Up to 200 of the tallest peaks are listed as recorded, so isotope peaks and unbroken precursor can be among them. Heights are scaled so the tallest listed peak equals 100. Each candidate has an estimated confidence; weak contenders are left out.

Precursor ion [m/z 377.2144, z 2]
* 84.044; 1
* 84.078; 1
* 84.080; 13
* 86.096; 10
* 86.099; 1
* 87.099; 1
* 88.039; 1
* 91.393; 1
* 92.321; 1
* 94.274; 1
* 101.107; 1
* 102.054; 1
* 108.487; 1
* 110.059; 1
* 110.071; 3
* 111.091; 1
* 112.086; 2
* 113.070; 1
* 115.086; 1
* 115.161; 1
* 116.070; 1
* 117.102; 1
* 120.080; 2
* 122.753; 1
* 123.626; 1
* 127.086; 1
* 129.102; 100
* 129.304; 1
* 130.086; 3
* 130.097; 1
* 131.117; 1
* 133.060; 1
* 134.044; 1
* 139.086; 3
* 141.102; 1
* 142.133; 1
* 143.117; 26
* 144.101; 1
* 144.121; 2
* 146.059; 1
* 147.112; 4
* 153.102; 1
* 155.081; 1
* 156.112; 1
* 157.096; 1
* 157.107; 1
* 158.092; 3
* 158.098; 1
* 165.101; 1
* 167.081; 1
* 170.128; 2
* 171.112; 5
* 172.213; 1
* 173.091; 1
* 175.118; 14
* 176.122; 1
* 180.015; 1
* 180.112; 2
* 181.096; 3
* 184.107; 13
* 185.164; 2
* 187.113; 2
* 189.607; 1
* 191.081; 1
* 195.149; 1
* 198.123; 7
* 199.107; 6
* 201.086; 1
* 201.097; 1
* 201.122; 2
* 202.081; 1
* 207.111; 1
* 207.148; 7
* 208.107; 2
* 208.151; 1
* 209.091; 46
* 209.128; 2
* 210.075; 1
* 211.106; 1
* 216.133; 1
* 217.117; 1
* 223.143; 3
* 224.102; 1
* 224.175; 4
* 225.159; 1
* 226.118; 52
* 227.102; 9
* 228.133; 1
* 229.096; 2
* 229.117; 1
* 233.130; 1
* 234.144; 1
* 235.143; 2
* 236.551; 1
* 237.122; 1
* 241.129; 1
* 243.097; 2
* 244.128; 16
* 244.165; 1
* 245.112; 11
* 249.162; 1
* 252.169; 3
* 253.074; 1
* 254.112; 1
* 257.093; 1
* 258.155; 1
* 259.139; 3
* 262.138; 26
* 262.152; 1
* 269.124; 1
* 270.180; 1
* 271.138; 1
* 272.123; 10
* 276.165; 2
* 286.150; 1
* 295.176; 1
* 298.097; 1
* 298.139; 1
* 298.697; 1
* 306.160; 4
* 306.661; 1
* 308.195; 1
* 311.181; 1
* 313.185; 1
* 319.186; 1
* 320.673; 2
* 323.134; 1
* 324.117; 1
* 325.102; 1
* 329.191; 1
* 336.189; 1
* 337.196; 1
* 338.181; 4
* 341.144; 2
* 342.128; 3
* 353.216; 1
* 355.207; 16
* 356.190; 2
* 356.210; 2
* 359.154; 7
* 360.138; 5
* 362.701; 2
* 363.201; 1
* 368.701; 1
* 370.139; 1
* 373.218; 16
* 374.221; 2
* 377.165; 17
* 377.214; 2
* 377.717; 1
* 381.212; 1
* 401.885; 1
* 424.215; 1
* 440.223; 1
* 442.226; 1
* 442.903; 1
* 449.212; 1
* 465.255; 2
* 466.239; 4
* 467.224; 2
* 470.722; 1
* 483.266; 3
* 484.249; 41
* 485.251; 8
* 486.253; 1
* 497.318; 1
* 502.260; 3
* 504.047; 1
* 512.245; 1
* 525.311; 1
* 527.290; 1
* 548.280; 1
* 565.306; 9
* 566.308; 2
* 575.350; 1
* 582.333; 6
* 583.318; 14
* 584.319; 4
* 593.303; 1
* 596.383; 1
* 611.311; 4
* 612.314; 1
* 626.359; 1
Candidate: GLVQ[Ammonia-loss]PTR [75%]
Peaks accounted for: 86.096 immonium L/I, 87.099 immonium L/I isotope, 112.086 immonium R-NH3, 143.117 a2, 144.121 a2 isotope, 153.102 b2-H2O, 157.107 y1-H2O, 158.092 y1-NH3, 171.112 b2, 175.118 y1, 176.122 y1 isotope, 252.169 b3-H2O, 258.155 y2-H2O, 259.139 y2-NH3, 270.180 b3, 276.165 y2, 353.216 a4, 355.207 y3-H2O, 356.190 y3-NH3, 356.210 y3-H2O isotope, 368.701 prec-NH3 2+, 373.218 y3, 374.221 y3 isotope, 377.214 prec 2+, 377.717 prec 2+ isotope, 381.212 b4, 466.239 y4-H2O, 467.224 y4-NH3, 484.249 y4, 485.251 y4 isotope, 486.253 y4 2nd isotope, 565.306 y5-H2O, 566.308 y5-H2O isotope, 583.318 y5, 584.319 y5 isotope

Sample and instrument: The material is from Mus musculus. Conditions of this sample: material: neutrophils; treatment: fMLP; bait GST-Rac1-G15A; extract: GST-Rac1-G15A pull-down, high-pH reversed-phase fractions. The protease here was trypsin. Instrument and fragmentation method: Orbitrap Fusion Lumos, HCD.